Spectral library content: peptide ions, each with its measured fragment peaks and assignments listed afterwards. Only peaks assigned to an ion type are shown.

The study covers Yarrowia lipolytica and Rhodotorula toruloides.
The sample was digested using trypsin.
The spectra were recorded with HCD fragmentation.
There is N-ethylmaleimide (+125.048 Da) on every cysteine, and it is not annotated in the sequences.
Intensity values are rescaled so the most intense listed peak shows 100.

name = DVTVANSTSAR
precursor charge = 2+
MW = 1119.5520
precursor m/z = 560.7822
Product m/z        Relative intensity Annotation
706.348            100                y7
906.464            52                 y9
187.107            40                 a2
805.415            34                 y8
298.138            32                 b3-H2O
635.309            30                 y6
215.101            25                 b2
173.127            21                 int(VT-CO)
316.149            20                 b3
521.270            17                 y5
397.207            17                 b4-H2O
201.122            15                 int(VT)
453.730            10                 y9++
551.775            10                 p-H2O++
689.324            9                  y7-NH3
434.233            7                  y4
Match confidence: high, 99%

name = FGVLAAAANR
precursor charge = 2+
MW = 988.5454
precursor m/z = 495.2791
Product m/z        Relative intensity Annotation
573.308            100                y6
686.392            85                 y7
502.271            62                 y5
304.164            39                 b3
205.096            31                 b2
431.234            22                 y4
120.080            19                 immonium F
842.480            17                 y9
360.197            10                 y3
785.459            8                  y8
185.163            6                  int(VL-CO)
213.158            6                  int(VL)
389.253            6                  a4
175.118            5                  y1
460.290            5                  a5
417.249            5                  b4
270.180            5                  int(GVL)
341.217            4                  int(GVLA)
486.270            4                  p-H2O++
177.101            4                  a2
488.284            3                  b5
185.127            3                  int(LA)
157.132            2                  int(LA-CO)
343.698            2                  y7++
289.160            2                  y2
276.169            2                  a3
272.134            2                  y2-NH3
531.325            2                  a6
485.245            2                  y5-NH3
559.319            2                  b6
556.283            1                  y6-NH3
Match confidence: high, 99%

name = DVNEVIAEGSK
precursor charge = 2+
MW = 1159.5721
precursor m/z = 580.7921
Product m/z        Relative intensity Annotation
187.107            100                a2
946.489            74                 y9
604.333            66                 y6
703.402            52                 y7
491.249            34                 y5
832.443            29                 y8
244.093            25                 int(NE)
215.103            18                 b2
458.190            18                 b4
329.147            17                 b3
147.113            16                 y1
343.162            15                 int(VNE)
291.166            14                 y3
929.461            14                 y9-NH3
216.098            10                 int(NE-CO)
420.212            9                  y4
129.102            9                  y1-H2O
226.082            8                  int(NE-H2O)
130.086            7                  y1-NH3
352.198            6                  y7++
557.257            5                  b5
473.740            4                  y9++
Match confidence: high, 99%

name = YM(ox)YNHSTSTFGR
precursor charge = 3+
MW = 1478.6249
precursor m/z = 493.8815
Product m/z        Relative intensity Annotation
136.075            100                immonium Y
585.268            62                 y10++
658.787            61                 y11++
567.285            48                 y5
668.336            44                 y6
755.367            42                 y7
110.070            35                 immonium H
472.549            31                 p-CH4SO+++
626.786            25                 y11-CH4SO++
446.717            21                 y8++
480.256            18                 y4
379.206            18                 y3
576.266            18                 y10-H2O++
576.757            17                 y10-NH3++
311.105            17                 b2
503.737            15                 y9++
363.139            15                 b5++
649.782            15                 y11-H2O++
247.107            13                 b2-CH4SO
437.711            13                 y8-H2O++
892.421            12                 y8
175.118            9                  y1
232.139            8                  y2
502.202            7                  int(YNHS)
406.654            6                  b6++
120.079            6                  immonium F
283.110            5                  a2
Match confidence: high, 99%